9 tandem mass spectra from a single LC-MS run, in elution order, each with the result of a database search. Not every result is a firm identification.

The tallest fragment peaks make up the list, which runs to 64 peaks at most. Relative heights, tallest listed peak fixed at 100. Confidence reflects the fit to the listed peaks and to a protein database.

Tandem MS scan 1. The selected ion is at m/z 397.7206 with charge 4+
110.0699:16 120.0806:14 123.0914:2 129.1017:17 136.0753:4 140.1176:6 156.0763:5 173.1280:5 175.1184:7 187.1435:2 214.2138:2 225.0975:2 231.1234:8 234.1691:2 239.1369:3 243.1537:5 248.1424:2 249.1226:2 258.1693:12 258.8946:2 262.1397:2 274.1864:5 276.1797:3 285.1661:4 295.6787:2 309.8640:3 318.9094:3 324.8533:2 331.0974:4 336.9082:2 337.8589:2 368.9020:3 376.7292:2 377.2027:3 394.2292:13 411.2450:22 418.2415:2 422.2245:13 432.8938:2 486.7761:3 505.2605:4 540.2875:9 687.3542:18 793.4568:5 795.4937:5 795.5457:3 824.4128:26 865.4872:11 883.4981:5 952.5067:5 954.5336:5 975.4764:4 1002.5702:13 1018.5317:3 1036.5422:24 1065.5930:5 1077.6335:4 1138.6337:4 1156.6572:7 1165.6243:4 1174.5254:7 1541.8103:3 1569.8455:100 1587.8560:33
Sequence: RQHTLKHFEHVR
Estimated confidence: 0.99
PTMs: none; Protein match: Amyloid-beta precursor protein (APP, P05067); Position in protein: 505-516; Species: Homo sapiens; Order not fixed by the main ion series: R1-Q2
Marked peaks: p 1587.8560, y6 824.4128, y3 411.2450, y5 687.3542, imm H 110.0699, imm F 120.0806, b3 422.2245, a3 394.2292, y4 540.2875, y1 175.1184, y7 952.5067, b7-H2O 883.4981, y2 274.1864, y8 1065.5930, b2 285.1661, b4-H2O 505.2605, b4²⁺ 262.1397

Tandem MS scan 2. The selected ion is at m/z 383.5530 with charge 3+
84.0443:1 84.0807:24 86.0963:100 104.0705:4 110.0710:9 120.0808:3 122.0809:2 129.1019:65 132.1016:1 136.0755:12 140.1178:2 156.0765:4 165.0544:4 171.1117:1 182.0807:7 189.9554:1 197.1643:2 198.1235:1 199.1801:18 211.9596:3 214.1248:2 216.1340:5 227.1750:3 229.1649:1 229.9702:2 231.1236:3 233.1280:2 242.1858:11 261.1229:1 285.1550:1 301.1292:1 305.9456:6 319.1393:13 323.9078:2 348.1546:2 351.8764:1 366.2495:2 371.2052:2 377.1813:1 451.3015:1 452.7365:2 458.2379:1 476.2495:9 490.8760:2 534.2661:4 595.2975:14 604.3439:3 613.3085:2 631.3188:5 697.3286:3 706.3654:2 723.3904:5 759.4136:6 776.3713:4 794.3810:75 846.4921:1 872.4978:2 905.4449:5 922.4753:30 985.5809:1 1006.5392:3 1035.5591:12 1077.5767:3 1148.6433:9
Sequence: IIKPYSKHY
Estimated confidence: 0.99
PTMs: none; Protein match: N-lysine methyltransferase SMYD2 (SMYD2, Q9NRG4); Position in protein: 366-374; Species: Homo sapiens; Order not fixed by the main ion series: S6-K7
Marked peaks: imm L/I 86.0963, y6 794.3810, y7 922.4753, imm K-NH3 84.0807, a2 199.1801, y2 319.1393, imm Y 136.0755, y8 1035.5591, internal-IK 242.1858, imm H 110.0710, p 1148.6433, internal-KPYS 476.2495, y1 182.0807, internal-SK 216.1340, y7-NH3 905.4449, y6-H2O 776.3713, y4 534.2661, b2 227.1750, y5 697.3286, internal-PYSKH 613.3085, internal-PYS 348.1546, internal-PY-CO 233.1280, y7-H2O²⁺ 452.7365, y2-H2O 301.1292, internal-PY 261.1229, internal-SK-H2O 198.1235

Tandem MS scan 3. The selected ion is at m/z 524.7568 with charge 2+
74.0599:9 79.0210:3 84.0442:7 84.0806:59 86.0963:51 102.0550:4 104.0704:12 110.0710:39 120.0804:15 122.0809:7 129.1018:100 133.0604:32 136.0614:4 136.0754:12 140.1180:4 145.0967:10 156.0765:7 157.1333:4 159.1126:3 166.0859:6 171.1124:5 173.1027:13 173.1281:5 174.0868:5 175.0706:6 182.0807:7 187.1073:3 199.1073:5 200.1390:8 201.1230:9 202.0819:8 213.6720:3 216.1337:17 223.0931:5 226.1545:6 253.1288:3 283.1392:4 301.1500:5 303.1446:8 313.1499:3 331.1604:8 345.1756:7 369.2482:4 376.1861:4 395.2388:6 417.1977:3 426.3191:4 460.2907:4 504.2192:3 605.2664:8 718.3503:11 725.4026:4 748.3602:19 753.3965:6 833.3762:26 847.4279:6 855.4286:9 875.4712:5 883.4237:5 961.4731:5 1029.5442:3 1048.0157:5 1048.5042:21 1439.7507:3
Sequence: SKDLTNSHF
Estimated confidence: 0.99
PTMs: none; Protein match: Ribosomal RNA-processing protein 8 (RRP8, O43159); Position in protein: 416-424; Species: Homo sapiens; Order not fixed by the main ion series: N6-S7
Marked peaks: imm K-NH3 84.0806, imm L/I 86.0963, imm H 110.0710, y7 833.3762, p 1048.5042, b2 216.1337, imm F 120.0804, y6 718.3503, a8 855.4286, imm T 74.0599, y5 605.2664, b3 331.1604, y2 303.1446, y1 166.0859, b2-NH3 199.1073, y8 961.4731, b8 883.4237, b3-H2O 313.1499, y4 504.2192

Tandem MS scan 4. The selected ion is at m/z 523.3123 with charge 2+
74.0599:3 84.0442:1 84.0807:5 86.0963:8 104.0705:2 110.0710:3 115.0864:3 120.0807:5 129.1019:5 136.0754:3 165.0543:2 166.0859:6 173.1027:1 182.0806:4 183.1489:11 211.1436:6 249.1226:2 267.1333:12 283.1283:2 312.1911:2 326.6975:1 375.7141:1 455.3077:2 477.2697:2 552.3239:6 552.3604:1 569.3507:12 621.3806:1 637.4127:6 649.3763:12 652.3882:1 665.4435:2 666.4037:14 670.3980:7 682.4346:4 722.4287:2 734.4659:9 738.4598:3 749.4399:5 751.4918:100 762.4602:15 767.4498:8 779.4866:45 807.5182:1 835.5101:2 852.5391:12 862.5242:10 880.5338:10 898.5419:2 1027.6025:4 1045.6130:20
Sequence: RAKVNPITF
Estimated confidence: 0.99
PTMs: none; Protein match: Copper-transporting ATPase 1 (ATP7A, Q04656); Position in protein: 772-780; Species: Homo sapiens; Order not fixed by the main ion series: R1-V4
Marked peaks: a7 751.4918, b7 779.4866, p 1045.6130, b7-NH3 762.4602, b6 666.4037, y2 267.1333, b5 569.3507, a8 852.5391, b6-NH3 649.3763, b8-H2O 862.5242, b8 880.5338, imm L/I 86.0963, b5-NH3 552.3239, y1 166.0859, imm K-NH3 84.0807, imm F 120.0807, imm T 74.0599, b4 455.3077, y2-H2O 249.1226, y4 477.2697, internal-PIT 312.1911

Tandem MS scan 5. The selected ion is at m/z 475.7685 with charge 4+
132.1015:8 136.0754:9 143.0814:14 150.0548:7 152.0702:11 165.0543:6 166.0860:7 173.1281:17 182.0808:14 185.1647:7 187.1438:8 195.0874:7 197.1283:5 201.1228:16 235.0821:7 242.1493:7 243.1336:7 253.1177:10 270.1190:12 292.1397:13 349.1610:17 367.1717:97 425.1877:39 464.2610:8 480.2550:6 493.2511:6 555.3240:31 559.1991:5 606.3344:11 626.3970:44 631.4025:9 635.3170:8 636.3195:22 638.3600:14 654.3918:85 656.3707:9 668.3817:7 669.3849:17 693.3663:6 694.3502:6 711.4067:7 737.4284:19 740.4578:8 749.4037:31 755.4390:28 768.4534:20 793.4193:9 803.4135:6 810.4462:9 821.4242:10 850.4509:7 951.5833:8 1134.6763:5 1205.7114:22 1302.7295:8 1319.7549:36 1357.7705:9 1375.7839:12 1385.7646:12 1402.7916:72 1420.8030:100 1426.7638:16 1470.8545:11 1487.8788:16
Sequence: KRAFKIKDFANTIPGHG
Estimated confidence: 0.90
PTMs: none; Order not fixed by the main ion series: K1-K5, I6-F9, G15-G17
Marked peaks: b12 1420.8030, y4 367.1717, b12-H2O 1402.7916, b11 1319.7549, b10 1205.7114, y4-H2O 349.1610, internal-PGH 292.1397, y3 270.1190, b5 631.4025, b11-NH3 1302.7295, y2-H2O 195.0874, y5 480.2550, b9 1134.6763
Apparently also in the isolation window: AAVNHISQL (2+, m/z 476.76): y1 132.1015, b2 143.0814, b3 242.1493, b5 493.2511, b6 606.3344, b7 693.3663, y7 810.4462, b8 821.4242

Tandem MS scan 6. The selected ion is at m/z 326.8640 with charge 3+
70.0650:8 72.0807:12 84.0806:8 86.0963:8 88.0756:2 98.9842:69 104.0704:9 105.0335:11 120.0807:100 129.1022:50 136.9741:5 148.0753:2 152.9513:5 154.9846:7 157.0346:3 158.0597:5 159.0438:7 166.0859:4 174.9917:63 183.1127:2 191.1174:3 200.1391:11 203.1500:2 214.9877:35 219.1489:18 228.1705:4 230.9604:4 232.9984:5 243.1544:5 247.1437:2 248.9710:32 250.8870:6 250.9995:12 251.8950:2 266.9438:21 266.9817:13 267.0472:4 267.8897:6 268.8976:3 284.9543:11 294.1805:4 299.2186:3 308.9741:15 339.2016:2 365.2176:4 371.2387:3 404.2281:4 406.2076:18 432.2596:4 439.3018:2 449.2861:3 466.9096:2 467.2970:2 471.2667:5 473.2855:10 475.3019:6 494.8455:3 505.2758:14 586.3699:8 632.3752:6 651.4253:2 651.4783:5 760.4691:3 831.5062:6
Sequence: FAKGPIAKF
Estimated confidence: 0.99
PTMs: none; Protein match: UDP-glucose:glycoprotein glucosyltransferase 1 (UGGT1, Q9NYU2); Position in protein: 1053-1061; Species: Homo sapiens; Order not fixed by the main ion series: P5-I6
Marked peaks: imm F 120.0807, imm P 70.0650, imm K-NH3 84.0806, imm L/I 86.0963, y8 831.5062, y6 632.3752, y3 365.2176, b4 404.2281, y2 294.1805, y1 166.0859, y7 760.4691, a2 191.1174, y3²⁺ 183.1127, internal-GPIA 339.2016, y1-H2O 148.0753

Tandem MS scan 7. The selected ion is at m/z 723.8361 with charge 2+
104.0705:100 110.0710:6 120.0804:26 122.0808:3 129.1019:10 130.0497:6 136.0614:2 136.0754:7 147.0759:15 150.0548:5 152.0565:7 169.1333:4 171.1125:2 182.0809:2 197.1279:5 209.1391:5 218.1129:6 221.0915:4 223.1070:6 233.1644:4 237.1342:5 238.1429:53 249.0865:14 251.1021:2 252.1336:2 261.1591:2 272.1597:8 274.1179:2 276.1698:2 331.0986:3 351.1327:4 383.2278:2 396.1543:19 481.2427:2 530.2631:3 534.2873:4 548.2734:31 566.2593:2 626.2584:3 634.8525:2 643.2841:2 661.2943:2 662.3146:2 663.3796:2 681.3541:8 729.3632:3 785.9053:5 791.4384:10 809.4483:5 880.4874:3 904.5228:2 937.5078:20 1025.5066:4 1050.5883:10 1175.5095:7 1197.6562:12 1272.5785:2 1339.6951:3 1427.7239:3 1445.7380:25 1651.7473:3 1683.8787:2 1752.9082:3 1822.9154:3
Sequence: SYGYQGRSFEPVG
Estimated confidence: 0.90
PTMs: none; Protein match: SID1 transmembrane family member 2 (SIDT2, Q8NBJ9); Position in protein: 382-394; Species: Homo sapiens; Order not fixed by the main ion series: S1-Y2, G3-S8, F9-E10, P11-G13
Marked peaks: y5 548.2734, imm F 120.0804, y3 272.1597, imm Y 136.0754, b10 1175.5095, a2 223.1070, y5-H2O 530.2631, b2 251.1021

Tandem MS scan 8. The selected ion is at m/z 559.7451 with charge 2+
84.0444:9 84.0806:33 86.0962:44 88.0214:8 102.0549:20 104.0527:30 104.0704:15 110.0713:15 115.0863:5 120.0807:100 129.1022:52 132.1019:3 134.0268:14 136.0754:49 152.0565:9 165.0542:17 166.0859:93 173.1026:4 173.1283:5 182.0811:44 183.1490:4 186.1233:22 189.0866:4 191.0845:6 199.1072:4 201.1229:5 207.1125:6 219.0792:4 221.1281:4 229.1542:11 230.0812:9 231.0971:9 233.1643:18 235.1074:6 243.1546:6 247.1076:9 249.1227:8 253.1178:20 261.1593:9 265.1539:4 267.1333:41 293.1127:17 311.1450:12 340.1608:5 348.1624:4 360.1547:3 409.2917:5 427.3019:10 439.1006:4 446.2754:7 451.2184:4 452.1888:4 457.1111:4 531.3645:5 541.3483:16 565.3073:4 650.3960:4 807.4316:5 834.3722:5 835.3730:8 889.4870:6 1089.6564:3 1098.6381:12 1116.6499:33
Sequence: MSKDNFETF
Estimated confidence: 0.80
Runners-up: other 0.20
Marked peaks: imm F 120.0807, y1 166.0859, y2 267.1333, imm K-NH3 84.0806, imm M 104.0527, imm E 102.0549, imm E-H2O 84.0444, y2-H2O 249.1227, a2 191.0845, b2 219.0792

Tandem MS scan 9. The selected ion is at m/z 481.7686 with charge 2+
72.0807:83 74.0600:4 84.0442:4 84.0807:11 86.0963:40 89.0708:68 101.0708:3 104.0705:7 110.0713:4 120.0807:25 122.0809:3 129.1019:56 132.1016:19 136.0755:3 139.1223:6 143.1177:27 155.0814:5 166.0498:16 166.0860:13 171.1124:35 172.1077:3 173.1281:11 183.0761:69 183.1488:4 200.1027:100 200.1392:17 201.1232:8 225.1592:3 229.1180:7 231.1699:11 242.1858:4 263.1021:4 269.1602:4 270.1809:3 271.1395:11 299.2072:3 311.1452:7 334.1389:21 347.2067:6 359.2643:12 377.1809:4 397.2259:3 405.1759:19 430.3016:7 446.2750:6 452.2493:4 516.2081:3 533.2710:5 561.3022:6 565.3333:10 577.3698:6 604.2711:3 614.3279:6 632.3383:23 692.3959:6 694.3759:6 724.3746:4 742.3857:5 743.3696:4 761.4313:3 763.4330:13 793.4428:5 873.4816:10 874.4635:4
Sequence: AQADFAKVL
Estimated confidence: 0.99
PTMs: none; Protein match: AH receptor-interacting protein (AIP, O00170); Position in protein: 284-292; Species: Homo sapiens; Order not fixed by the main ion series: A1-Q2
Marked peaks: b2 200.1027, imm V 72.0807, b2-NH3 183.0761, imm L/I 86.0963, imm F 120.0807, internal-ADF 334.1389, internal-ADFA 405.1759, y1 132.1016, internal-AK 200.1392, y7 763.4330, y3 359.2643, b3 271.1395, imm K-NH3 84.0807, y2 231.1699, y8-H2O 873.4816, y4 430.3016, internal-FAK 347.2067, internal-FAKV 446.2750, y5 577.3698, y6 692.3959, internal-DF 263.1021, y8-NH3 874.4635, imm Q-NH3 84.0442, b5-NH3 516.2081, a2 172.1077, b6 604.2711, internal-AKV 299.2072, imm Q 101.0708

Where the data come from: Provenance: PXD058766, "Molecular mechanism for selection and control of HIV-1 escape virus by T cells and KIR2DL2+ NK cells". Organisms in this study: Homo sapiens and Human immunodeficiency virus 1. Recorded for this sample: strain: CD4.221-C*12:02; material: B lymphoblastoid cells; treatment: HIV-1 NL4-3 infection; genotype: virus wild type; time: 3 days post infection; extract: HLA class I peptides (W6/32 immunoprecipitation); fraction: odd fraction pool. Protease: none. The measurements were made on Q Exactive HF.